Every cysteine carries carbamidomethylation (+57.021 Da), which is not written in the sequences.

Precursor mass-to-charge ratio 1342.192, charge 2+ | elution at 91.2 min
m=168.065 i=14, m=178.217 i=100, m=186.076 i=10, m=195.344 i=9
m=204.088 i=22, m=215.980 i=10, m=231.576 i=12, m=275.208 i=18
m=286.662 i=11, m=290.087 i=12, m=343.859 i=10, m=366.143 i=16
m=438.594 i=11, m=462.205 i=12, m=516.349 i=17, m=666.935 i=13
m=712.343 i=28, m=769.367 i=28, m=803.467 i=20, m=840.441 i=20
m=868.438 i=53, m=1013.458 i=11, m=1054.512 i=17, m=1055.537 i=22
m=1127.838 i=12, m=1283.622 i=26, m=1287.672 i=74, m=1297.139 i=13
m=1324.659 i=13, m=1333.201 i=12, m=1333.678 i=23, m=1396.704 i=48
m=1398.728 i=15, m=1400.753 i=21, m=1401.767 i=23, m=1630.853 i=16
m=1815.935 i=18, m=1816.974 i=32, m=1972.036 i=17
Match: SITCIHGVWTQLPQCVATDQLKK
Confidence: probable, 90%
Bonds covered: 10 of 22; Measured neutral mass: 2682.369 Da; Order not fixed by the main ion series: S1-C4, I5-H6, T10-Q11, P13-V16, A17-D19, Q20-L21
Identified fragments:
m=168.065 i=14 <n/a>, m=178.217 i=100 <n/a>, m=186.076 i=10 <n/a>, m=195.344 i=9 <n/a>
m=204.088 i=22 <n/a>, m=215.980 i=10 <n/a>, m=231.576 i=12 <n/a>, m=275.208 i=18 <y2>
m=286.662 i=11 <n/a>, m=290.087 i=12 <n/a>, m=343.859 i=10 <n/a>, m=366.143 i=16 <n/a>
m=438.594 i=11 <n/a>, m=462.205 i=12 <b4>, m=516.349 i=17 <y4>, m=666.935 i=13 <n/a>
m=712.343 i=28 <b6>, m=769.367 i=28 <b7>, m=803.467 i=20 <y7>, m=840.441 i=20 <a8>
m=868.438 i=53 <b8>, m=1013.458 i=11 <n/a>, m=1054.512 i=17 <b9>, m=1055.537 i=22 <n/a>
m=1127.838 i=12 <n/a>, m=1283.622 i=26 <b11>, m=1287.672 i=74 <y11>, m=1297.139 i=13 <n/a>
m=1324.659 i=13 <n/a>, m=1333.201 i=12 <precursor-H2O^2>, m=1333.678 i=23 <precursor-NH3^2>, m=1396.704 i=48 <b12>
m=1398.728 i=15 <n/a>, m=1400.753 i=21 <y12>, m=1401.767 i=23 <y12 iso1>, m=1630.853 i=16 <n/a>
m=1815.935 i=18 <y15>, m=1816.974 i=32 <n/a>, m=1972.036 i=17 <y17>

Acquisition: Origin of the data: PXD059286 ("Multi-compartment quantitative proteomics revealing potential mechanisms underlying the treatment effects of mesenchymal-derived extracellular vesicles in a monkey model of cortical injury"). Sample from Macaca mulatta. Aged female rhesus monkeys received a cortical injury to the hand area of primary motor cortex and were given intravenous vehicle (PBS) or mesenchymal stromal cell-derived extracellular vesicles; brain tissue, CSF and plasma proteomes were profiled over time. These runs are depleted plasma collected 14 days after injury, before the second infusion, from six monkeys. Sample conditions: material: depleted plasma; health: cortical injury of primary motor cortex; time: 14 days after injury (before second infusion). The protein sample was treated with trypsin for digestion. Precursors were fragmented using HCD; instrument: Orbitrap Fusion Lumos.